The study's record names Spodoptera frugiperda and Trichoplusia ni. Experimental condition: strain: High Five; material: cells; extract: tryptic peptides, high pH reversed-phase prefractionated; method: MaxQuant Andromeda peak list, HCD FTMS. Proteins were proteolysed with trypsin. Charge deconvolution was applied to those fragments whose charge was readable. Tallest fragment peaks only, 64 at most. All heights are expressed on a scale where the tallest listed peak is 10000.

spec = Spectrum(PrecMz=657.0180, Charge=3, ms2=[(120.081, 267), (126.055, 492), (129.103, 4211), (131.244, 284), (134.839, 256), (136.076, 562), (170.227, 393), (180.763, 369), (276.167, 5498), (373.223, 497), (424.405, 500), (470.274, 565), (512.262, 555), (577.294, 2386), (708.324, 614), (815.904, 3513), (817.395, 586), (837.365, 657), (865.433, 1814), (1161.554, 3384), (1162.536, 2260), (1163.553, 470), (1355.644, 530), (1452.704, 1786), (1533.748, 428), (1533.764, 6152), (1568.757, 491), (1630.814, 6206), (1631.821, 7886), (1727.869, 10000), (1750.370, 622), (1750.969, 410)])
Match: KIPPPFKPQVESETDTR (0.90)
PTMs: none; Formula: C88H141N23O28; Theoretical neutral mass: 1968.0316 Da; Mass error: +0.3 ppm
Peak labels:
m/z 120.081: immonium F
m/z 276.167: y2+
m/z 373.223: PFK internal
m/z 708.324: y6+
m/z 815.904: y14++
m/z 837.365: y7+
m/z 1161.554: y10+
m/z 1533.748: y13+
m/z 1630.814: y14+
m/z 1631.821: y14+ isotope
m/z 1727.869: y15+